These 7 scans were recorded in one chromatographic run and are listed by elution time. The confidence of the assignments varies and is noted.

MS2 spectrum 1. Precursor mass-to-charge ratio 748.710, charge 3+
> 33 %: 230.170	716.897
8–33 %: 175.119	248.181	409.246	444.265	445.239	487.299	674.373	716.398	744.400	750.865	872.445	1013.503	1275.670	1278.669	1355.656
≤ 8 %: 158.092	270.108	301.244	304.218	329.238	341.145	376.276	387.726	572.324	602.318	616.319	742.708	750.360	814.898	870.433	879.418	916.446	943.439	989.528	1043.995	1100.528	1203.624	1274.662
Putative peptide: (+229.16)-GW(+31.99)LRDPSASPGDAGEQAIR 0.85
Formula: C92[13C]4H151N28[15N]O33
Theoretical neutral mass: 2243.1134 Da
Order not fixed by the main ion series: G1-W2, L3-R4, P6-A8, G11-D12, A13-G14, A17-I18
Identified fragments: y1-NH3 at 158.092 | y1 at 175.119 | whole tag at 230.170 | PGD internal at 270.108 | PGDA internal at 341.145 | b4++ at 387.726 | b5++ at 445.239 | y4 at 487.299 | b9++ at 616.319 | parent-H2O+++ at 742.708 | y7 at 744.400 | b12++ at 750.865 | b14++ at 814.898 | y17++ at 870.433 | b5-NH3 at 872.445 | b15++ at 879.418 | y9 at 916.446 | b16++ at 943.439 | y10 at 1013.503 | y11 at 1100.528 | y14 at 1355.656

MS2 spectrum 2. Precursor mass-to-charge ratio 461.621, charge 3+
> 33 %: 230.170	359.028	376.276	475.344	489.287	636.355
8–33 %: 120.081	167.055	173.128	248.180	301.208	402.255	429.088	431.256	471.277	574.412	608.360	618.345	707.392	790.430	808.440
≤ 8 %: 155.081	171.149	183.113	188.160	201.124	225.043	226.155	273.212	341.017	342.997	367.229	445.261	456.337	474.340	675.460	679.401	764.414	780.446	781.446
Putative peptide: (+229.16)-ATSFATVVK(+229.16) as its M+1 isotope 0.99
Formula: C58[13C]8H110N12[15N]2O17
Theoretical neutral mass: 1380.8382 Da
Order not fixed by the main ion series: none
Identified fragments: immonium F at 120.081 | TV-CO internal at 173.128 | TV-H2O internal at 183.113 | TV internal at 201.124 | whole tag at 230.170 | a1 at 273.212 | b1 at 301.208 | y1 at 376.276 | b2 at 402.255 | b3-H2O at 471.277 | y2 at 475.344 | b3 at 489.287 | y3 at 574.412 | a4 at 608.360 | b4-H2O at 618.345 | b4 at 636.355 | y4 at 675.460 | a5 at 679.401 | b5 at 707.392 | a6 at 780.446 | a6 isotope at 781.446 | b6-H2O at 790.430 | b6 at 808.440

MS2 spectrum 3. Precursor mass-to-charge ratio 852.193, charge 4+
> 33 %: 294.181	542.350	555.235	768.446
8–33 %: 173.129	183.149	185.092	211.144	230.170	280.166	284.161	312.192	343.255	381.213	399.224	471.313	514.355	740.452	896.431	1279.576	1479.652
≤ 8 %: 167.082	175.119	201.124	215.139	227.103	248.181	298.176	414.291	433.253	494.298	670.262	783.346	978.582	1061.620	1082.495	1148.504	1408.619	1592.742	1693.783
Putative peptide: (+229.16)-IAGAPEPLTVTAPSLTIAENM(+15.99)ADLIDGYC(+57.02)R as its M+1 isotope 0.80; else (+229.16)-IAGAPEPLTVTAP(+15.99)SLTIAENMADLIDGYC(+57.02)R as its M+1 isotope 0.05
Too few site-determining ions to place the modification firmly.
Identified fragments, assuming the first: PS-H2O internal at 167.082 | TV-CO internal at 173.129 | y1 at 175.119 | PL-CO internal at 183.149 | PS internal at 185.092 | TV internal at 201.124 | PL internal at 211.144 | LT internal at 215.139 | PE internal at 227.103 | whole tag at 230.170 | PSL-H2O internal at 280.166 | PLT-H2O internal at 294.181 | PSL internal at 298.176 | PLT internal at 312.192 | b1 at 343.255 | PSLT internal at 399.224 | b2 at 414.291 | b3 at 471.313 | a4 at 514.355 | b4 at 542.350 | y4 at 555.235 | y5 at 670.262 | a6 at 740.452 | b6 at 768.446 | y6 at 783.346 | y7 at 896.431 | b8 at 978.582 | b9-H2O at 1061.620 | y9 at 1082.495 | y11-CH4SO at 1279.576 | y12-CH4SO at 1408.619 | y13-CH4SO at 1479.652 | y14-CH4SO at 1592.742 | y15-CH4SO at 1693.783

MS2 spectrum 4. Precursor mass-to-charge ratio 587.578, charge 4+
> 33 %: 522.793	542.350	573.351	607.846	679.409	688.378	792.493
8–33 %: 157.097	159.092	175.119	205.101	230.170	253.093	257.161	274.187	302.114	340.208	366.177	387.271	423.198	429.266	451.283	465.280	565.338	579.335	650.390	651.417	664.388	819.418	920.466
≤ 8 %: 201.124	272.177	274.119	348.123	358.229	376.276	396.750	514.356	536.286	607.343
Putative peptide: (+229.16)-GAALHLHDIGIVTMDWLVR as its M+1 isotope 0.99
Formula: C104[13C]4H173N28[15N]O27S
Theoretical neutral mass: 2345.2881 Da
Order not fixed by the main ion series: G1-A2
Identified fragments: immonium W at 159.092 | y1 at 175.119 | VT internal at 201.124 | whole tag at 230.170 | HD internal at 253.093 | y2-NH3 at 257.161 | DW-CO internal at 274.119 | y2 at 274.187 | DW internal at 302.114 | b5++ at 340.208 | TMD internal at 348.123 | b2 at 358.229 | LHD internal at 366.177 | y3 at 387.271 | b6++ at 396.750 | HDIG internal at 423.198 | b3 at 429.266 | b7++ at 465.280 | a4 at 514.356 | b8++ at 522.793 | b4 at 542.350 | y4 at 573.351 | b9++ at 579.335 | b10++ at 607.846 | a5 at 651.417 | b11++ at 664.388 | b5 at 679.409 | y5 at 688.378 | b6 at 792.493 | y6 at 819.418 | y7 at 920.466

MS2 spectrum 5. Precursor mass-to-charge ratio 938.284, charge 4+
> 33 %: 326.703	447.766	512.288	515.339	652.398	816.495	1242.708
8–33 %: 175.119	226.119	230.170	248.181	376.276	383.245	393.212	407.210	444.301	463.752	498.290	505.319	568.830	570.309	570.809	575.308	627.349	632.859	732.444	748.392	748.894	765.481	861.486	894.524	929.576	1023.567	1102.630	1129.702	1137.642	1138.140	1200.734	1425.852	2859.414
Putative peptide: (+229.16)-TLAHLEELQPLPQRPSPWPQASLLGATVTVLR as its M+2 isotope 0.90
Formula: C168[13C]4H280N45[15N]O47
Theoretical neutral mass: 3747.1039 Da
Order not fixed by the main ion series: T1-L2, P10-L11, P12-W18, P19-Q20, S22-L23, G25-L31
Identified fragments: y1 at 175.119 | QP internal at 226.119 | whole tag at 230.170 | b4++ at 326.703 | b5++ at 383.245 | b2 at 444.301 | b6++ at 447.766 | b7++ at 512.288 | b3 at 515.339 | b8++ at 568.830 | b9++ at 632.859 | b4 at 652.398 | b5 at 765.481 | y8 at 816.495 | b6 at 894.524 | y9 at 929.576 | b7 at 1023.567 | y11 at 1129.702 | y21++ at 1137.642 | y21++ isotope at 1138.140 | y12 at 1200.734 | y23++ at 1242.708 | y14 at 1425.852

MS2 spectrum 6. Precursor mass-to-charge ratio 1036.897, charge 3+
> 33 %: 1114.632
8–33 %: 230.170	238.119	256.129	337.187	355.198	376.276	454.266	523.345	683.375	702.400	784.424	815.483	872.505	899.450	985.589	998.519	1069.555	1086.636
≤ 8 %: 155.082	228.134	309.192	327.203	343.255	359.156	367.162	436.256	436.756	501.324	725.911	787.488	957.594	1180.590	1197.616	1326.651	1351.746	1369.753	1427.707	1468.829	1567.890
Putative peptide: (+229.16)-IGTSGGIGLEPGTVVITEQAVDTC(+57.02)FK(+229.16) as its M+1 isotope 0.99
Formula: C131[13C]8H229N31[15N]2O44S
Theoretical neutral mass: 3106.6626 Da
Order not fixed by the main ion series: G2-T3, S4-G6, P11-T13
Identified fragments: PG internal at 155.082 | GGI internal at 228.134 | whole tag at 230.170 | PGT-H2O internal at 238.119 | PGT internal at 256.129 | b1 at 343.255 | PGTV internal at 355.198 | TEQ internal at 359.156 | y1 at 376.276 | PGTVV internal at 454.266 | b3 at 501.324 | y2 at 523.345 | y3 at 683.375 | b6 at 702.400 | y4 at 784.424 | a7 at 787.488 | b7 at 815.483 | b8 at 872.505 | y5 at 899.450 | a9 at 957.594 | b9 at 985.589 | y6 at 998.519 | y7 at 1069.555 | a10 at 1086.636 | b10 at 1114.632 | y8-NH3 at 1180.590 | y8 at 1197.616 | y9 at 1326.651 | b13-H2O at 1351.746 | b13 at 1369.753 | y10 at 1427.707 | b14 at 1468.829 | b15 at 1567.890

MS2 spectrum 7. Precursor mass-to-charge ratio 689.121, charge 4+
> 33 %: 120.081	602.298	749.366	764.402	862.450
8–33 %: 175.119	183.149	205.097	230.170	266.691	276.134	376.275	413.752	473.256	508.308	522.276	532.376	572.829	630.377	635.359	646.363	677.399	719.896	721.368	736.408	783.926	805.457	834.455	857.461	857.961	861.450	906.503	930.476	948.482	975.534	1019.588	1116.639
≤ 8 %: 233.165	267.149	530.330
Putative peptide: (+229.16)-NEEFLLFGAFFEATM(+15.99)IDRK(+229.16) as its M+1 isotope 0.85
Formula: C122[13C]8H196N26[15N]2O35S
Theoretical neutral mass: 2751.4348 Da
Order not fixed by the main ion series: N1-E2, F7-D17
Identified fragments: immonium F at 120.081 | FG internal at 205.097 | whole tag at 230.170 | y2++ at 266.691 | FGA internal at 276.134 | y1 at 376.275 | b2 at 473.256 | y2 at 532.376 | b3 at 602.298 | y3-NH3 at 630.377 | a4 at 721.368 | b4 at 749.366 | a5 at 834.455 | b5 at 862.450 | b6 at 975.534

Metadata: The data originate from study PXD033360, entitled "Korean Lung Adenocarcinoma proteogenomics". The sample was sourced from Homo sapiens. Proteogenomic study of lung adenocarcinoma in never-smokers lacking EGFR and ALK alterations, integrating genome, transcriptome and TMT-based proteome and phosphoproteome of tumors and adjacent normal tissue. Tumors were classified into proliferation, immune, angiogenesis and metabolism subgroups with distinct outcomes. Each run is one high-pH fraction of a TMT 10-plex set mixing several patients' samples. Experimental condition: material: lung tissue; clinical group: never-smoker lung adenocarcinoma without EGFR or ALK alteration; extract: tryptic peptides, high-pH reversed-phase fraction, global proteome; fraction: 18. The enzyme used for digestion was trypsin. Acquired on Q Exactive with HCD.